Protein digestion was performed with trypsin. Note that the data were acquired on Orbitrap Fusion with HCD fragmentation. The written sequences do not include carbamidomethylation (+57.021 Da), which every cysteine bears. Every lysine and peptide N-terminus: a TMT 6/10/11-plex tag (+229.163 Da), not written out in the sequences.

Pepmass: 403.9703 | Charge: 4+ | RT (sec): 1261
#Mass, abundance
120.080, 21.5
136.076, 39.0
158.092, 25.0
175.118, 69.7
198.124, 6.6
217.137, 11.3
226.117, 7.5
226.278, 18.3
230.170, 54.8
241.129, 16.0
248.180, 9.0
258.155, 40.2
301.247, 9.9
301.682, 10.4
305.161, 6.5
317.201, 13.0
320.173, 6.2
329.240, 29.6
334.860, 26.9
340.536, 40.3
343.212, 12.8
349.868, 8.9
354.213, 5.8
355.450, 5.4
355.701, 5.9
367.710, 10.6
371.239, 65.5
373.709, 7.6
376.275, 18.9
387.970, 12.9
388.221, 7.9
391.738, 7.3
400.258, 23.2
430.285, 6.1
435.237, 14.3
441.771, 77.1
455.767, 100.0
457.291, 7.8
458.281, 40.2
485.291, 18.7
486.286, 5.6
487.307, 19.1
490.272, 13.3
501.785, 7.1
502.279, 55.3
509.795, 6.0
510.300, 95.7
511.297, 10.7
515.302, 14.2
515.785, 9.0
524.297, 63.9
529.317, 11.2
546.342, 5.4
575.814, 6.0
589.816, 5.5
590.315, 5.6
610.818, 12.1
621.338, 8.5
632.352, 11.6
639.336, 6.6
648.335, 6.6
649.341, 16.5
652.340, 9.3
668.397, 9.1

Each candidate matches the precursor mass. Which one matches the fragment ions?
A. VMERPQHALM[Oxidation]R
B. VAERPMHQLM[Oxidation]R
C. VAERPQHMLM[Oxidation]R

Answer: C

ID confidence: 95%
Annotated peaks: 158.092 y1-NH3, 175.118 y1, 230.170 whole tag, 258.155 y2-CH4SO, 301.247 a1, 329.240 b1, 343.212 b4 2+, 349.868 b7 3+, 371.239 y3-CH4SO, 387.970 precursor-CH4SO 4+, 388.221 precursor-CH4SO 4+ isotope, 391.738 b5 2+, 435.237 y3, 455.767 b6 2+, 502.279 y4-CH4SO, 515.785 b7-NH3 2+, 524.297 b7 2+, 529.317 b3, 589.816 b8 2+, 590.315 b8 2+ isotope, 639.336 y5-CH4SO, 668.397 b4-NH3